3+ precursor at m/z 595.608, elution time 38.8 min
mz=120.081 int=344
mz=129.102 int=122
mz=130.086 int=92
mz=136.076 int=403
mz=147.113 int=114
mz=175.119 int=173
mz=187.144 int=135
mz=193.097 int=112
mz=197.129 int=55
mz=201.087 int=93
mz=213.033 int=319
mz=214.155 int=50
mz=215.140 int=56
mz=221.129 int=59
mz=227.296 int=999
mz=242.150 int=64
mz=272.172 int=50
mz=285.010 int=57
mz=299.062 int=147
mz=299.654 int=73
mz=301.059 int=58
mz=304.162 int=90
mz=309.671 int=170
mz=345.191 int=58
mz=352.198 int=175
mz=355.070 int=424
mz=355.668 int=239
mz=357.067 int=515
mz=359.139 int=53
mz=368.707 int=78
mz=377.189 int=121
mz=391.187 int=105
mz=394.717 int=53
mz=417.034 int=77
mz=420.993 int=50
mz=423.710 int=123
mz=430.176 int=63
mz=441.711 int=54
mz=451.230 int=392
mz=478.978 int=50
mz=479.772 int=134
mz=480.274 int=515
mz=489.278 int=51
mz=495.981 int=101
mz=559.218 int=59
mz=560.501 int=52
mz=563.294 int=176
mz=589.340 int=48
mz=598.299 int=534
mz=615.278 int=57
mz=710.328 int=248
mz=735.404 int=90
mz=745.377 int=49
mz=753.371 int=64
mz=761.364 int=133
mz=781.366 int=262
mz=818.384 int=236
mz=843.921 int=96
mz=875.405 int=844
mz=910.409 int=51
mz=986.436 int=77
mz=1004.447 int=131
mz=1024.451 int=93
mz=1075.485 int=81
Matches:
1) TLHPGGM[Oxidation]AEGGYFFER, probability 99%
PTMs: oxidation on M7
Monoisotopic mass: 1783.7988 Da
Intensity explained: 51%
Protein match: Cell migration-inducing and hyaluronan-binding protein (CEMIP, Q8WUJ3)
Residues: 167-182
Organism: Homo sapiens
Precursor neutral mass: 1783.802 Da
Order not fixed by the main ion series: T1-L2, P4-G6
Assignments:
* 120.081 = imm(F)
* 136.076 = imm(Y)
* 175.119 = y1
* 187.144 = a2
* 197.129 = b2-H2O
* 201.087 = internal-AE
* 215.140 = b2
* 299.654 = y4 2+
* 304.162 = y2
* 352.198 = b3
* 355.668 = b7 2+
* 359.139 = internal-PGGM[Oxidation]
* 391.187 = b8 2+
* 430.176 = internal-PGGM[Oxidation]A
* 451.230 = y3
* 559.218 = internal-PGGM[Oxidation]AE
* 563.294 = b6
* 598.299 = y4
* 710.328 = b7
* 753.371 = a8
* 761.364 = y5
* 781.366 = b8
* 818.384 = y6
* 875.405 = y7
* 910.409 = b9
* 986.436 = y8-H2O
* 1004.447 = y8
* 1024.451 = b11
* 1075.485 = y9

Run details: Material from Homo sapiens was analysed. The digest was prepared with trypsin. Instrument and fragmentation method: Orbitrap Exploris 480, HCD.